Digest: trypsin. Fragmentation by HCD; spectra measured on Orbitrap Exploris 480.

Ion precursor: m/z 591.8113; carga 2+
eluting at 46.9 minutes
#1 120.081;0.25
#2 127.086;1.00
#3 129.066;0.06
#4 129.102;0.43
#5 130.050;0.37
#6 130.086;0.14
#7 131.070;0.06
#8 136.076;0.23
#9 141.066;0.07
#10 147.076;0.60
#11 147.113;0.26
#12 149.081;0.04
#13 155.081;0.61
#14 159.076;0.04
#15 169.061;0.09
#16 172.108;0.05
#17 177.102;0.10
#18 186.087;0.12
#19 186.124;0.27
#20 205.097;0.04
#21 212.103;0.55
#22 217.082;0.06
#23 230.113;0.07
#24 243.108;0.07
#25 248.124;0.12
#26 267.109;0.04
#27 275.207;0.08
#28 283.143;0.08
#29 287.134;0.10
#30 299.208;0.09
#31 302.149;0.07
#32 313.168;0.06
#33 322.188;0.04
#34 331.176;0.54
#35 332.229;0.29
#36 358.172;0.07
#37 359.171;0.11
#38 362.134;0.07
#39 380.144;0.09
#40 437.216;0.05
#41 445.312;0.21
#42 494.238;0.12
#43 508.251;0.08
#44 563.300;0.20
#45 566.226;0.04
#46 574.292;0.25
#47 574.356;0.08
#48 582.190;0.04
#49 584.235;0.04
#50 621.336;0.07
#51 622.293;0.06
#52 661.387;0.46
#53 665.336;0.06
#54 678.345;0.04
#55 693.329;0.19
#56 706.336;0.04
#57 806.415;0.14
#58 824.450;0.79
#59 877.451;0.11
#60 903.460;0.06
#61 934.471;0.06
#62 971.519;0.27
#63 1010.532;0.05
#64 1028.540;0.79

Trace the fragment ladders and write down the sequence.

With m/z 591.8113 and charge 2+, the precursor has a neutral mass of 1181.608 Da.

y series | from C-terminus | start H2O + H+ (19.018):
y1 147.113: +128.095 = K
y2 275.207: +128.094 = K
y3 332.229: +57.022 = G
y4 445.312: +113.083 = L/I
y5 574.356: +129.044 = E
y6 661.387: +87.031 = S
y7 824.450: +163.063 = Y
y8 971.519: +147.069 = F
y9 1028.540: +57.021 = G
MH+ - last y ion: 154.08 = a gap consistent with G + P

b series (read from the N-terminus; start 1.007, a proton):
b2 155.081: +154.074 = a gap consistent with G + P
b3 212.103: +57.022 = G
b4 359.171: +147.068 = F

Sequence with mass gaps: (154.074 Da)GFYSELGKK. Leu and Ile weigh the same, so both are written L.

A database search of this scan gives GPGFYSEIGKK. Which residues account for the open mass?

GP weighs 154.074, for the gap of 154.074.
The peptide's calculated mass is 1181.608 Da.

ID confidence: 99%
Fragment ions:
Imm-F: 120.08
a2: 127.09
y1-H2O: 129.10
y1-NH3: 130.09
Imm-Y: 136.08
y1: 147.11
b2: 155.08
internal-GF-CO: 177.10
internal-GK: 186.12
internal-GF: 205.10
b3: 212.10
internal-SE: 217.08
y2: 275.21
internal-IGK: 299.21
internal-PGF: 302.15
y6-H2O 2+: 322.19
a4: 331.18
y3: 332.23
b4: 359.17
internal-YSE-H2O: 362.13
internal-YSE: 380.14
y4: 445.31
y10 2+: 563.30
y5: 574.36
y6: 661.39
y7: 824.45
y8: 971.52
y9-H2O: 1010.53
y9: 1028.54